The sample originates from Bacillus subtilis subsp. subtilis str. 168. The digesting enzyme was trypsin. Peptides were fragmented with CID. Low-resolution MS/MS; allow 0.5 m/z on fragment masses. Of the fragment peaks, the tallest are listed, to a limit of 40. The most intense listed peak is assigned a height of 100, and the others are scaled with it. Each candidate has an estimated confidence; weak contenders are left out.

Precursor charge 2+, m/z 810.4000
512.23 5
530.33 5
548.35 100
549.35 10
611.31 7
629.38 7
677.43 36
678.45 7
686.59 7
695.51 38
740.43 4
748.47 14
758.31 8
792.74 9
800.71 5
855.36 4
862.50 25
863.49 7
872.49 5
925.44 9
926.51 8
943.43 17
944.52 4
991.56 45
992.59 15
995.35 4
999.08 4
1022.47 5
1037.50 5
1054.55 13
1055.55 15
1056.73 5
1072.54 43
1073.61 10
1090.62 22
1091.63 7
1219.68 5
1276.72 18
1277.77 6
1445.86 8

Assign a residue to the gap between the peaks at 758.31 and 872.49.
The distance between the peaks is 114.18, which fits the residue mass of asparagine (N), 114.04.

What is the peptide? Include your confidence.
- TEIGEVENAEPYIR: 0.99

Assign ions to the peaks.
548.35 = y4; 677.43 = y5 +E; 748.47 = y6 +A; 862.50 = y7 +N; 991.56 = y8 +E; 1090.62 = y9 +V; 1219.68 = y10 +E; 1276.72 = y11 +G; 695.51 = y12^2+ +I; 629.38 = b6; 758.31 = b7 +E; 872.49 = b8 +N; 943.43 = b9 +A; 1072.54 = b10 +E; 1445.86 = b13 +PYI; 512.23 = b5-18; 611.31 = b6-18; 740.43 = b7-18; 855.36 = b8-17; 925.44 = b9-18; 1054.55 = b10-18; 1055.55 = b10-17; 549.35 = y4 iso1; 678.45 = y5 iso1; 863.49 = y7 iso1; 944.52 = b9 iso1; 992.59 = y8 iso1; 1056.73 = b10-17 iso1; 1091.63 = y9 iso1; 1277.77 = y11 iso1

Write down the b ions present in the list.
b6, b7, b8, b9, b10 and b13.

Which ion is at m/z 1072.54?
m/z 1072.54 is identified as b10, representing the first 10 residues (TEIGEVENAE), charge 1+.

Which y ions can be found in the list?
y4, y5, y6, y7, y8, y9, y10, y11 and y12.

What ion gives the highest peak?
m/z 548.35 is due to y4, that is, the last 4 residues (PYIR), charge 1+.